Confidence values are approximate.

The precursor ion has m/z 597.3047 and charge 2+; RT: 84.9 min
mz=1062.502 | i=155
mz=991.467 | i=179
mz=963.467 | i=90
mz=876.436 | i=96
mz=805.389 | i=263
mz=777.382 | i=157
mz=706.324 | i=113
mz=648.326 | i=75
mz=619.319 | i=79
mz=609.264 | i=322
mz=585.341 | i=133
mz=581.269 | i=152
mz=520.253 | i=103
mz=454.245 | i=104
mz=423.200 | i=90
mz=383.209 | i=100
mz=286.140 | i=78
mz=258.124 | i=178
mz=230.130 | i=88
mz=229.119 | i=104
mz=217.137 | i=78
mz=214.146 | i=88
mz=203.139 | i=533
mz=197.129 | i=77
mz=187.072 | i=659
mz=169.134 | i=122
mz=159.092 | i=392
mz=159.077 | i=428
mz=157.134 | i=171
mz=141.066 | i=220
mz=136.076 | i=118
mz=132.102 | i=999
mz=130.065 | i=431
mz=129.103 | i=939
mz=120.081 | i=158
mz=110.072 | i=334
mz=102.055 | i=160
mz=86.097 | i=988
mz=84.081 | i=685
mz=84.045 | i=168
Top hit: GEVEGHPVWAL, probability 99%
Mods: none
Calculated mass: 1192.5877 Da
Precursor error: +6.0 ppm
Source protein: Nuclear pore complex protein Nup93 (NUP93, Q8N1F7)
Peak labels: 84.045 (immonium E-H2O), 86.097 (immonium L/I), 102.055 (immonium E), 110.072 (immonium H), 132.102 (y1), 159.077 (a2), 159.092 (immonium W), 169.134 (int. PV-CO), 187.072 (b2), 197.129 (int. PV), 203.139 (y2), 229.119 (int. EV), 230.130 (int. WA-CO), 258.124 (int. WA), 286.140 (b3), 383.209 (int. PVW), 423.200 (int. VEGH), 454.245 (int. PVWA), 581.269 (a6), 585.341 (y5), 609.264 (b6), 706.324 (b7), 805.389 (b8), 963.467 (a9), 991.467 (b9), 1062.502 (b10)

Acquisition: This one is from Homo sapiens. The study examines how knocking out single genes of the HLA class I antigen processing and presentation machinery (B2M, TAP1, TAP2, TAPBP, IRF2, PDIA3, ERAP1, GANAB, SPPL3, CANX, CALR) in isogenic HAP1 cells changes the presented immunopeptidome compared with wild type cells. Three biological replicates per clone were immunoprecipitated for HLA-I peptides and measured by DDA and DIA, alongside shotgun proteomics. Experimental condition: strain: HAP1; material: cultured cells; extract: HLA class I immunopeptides (W6/32 immunoprecipitation). No digest: the peptides were measured without adding a protease. Which instrument and fragmentation? Q Exactive HF and HCD.